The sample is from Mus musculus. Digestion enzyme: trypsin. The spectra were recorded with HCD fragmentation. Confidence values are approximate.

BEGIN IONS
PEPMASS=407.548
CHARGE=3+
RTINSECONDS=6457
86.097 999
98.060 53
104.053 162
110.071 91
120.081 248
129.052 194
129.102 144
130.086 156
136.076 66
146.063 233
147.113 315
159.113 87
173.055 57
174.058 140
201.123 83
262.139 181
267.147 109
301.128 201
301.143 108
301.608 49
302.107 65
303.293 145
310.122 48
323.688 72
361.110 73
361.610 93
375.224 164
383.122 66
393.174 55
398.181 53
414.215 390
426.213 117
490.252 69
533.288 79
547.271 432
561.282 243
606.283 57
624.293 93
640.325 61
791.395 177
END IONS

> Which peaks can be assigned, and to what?
- 86.097: L/I immonium
- 110.071: H immonium
- 120.081: F immonium
- 129.102: y1-18
- 130.086: y1-17
- 136.076: Y immonium
- 147.113: y1
- 173.055: internal GD
- 262.139: y2
- 301.128: b2
- 375.224: y3
- 414.215: b3
- 490.252: y4
- 533.288: a4
- 547.271: y5
- 561.282: b4

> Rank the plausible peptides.
YHLFIGDLDK
Reliability: confident, 99%

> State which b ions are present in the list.
b2, b3 and b4.

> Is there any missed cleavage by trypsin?
None present.

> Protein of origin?
Protein Shroom4 (Shroom4, Q1W617), residues 1347 to 1356.